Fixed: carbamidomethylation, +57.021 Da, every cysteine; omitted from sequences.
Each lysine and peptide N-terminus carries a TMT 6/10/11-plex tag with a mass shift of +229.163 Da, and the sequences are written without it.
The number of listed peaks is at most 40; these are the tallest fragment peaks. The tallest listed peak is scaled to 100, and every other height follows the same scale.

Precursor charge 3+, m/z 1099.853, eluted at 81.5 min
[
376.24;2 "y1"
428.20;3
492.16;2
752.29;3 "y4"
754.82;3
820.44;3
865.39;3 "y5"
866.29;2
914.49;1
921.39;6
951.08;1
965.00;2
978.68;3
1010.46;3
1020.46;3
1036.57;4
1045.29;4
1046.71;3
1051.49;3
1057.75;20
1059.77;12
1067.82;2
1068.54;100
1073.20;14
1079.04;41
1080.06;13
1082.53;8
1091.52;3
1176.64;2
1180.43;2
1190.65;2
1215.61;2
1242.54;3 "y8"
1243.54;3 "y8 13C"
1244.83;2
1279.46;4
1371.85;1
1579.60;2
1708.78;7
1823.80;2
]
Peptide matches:
1) LVM(+15.99)NYSSSSQEM(+15.99)GDHQYTIICSEK [high, 90%]
Mods: oxidation on M3 and oxidation on M12
Calculated mass: 3296.5405 Da
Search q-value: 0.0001
Source protein: Syntaxin-binding protein 5-like (Stxbp5l, Q5DQR4)
Residues: 932-955
Organism: Mus musculus
Precursor neutral mass: 3296.537 Da
Order not fixed by the main ion series: L1-Q16, Y17-I19, C21-E23

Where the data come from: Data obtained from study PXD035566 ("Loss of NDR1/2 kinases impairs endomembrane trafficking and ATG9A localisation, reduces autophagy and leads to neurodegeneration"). Sample from Mus musculus. The protease here was trypsin. The measurements used Orbitrap Eclipse as the mass spectrometer and CID for fragmentation. Fragment masses are of low resolution, good to about 0.5 m/z.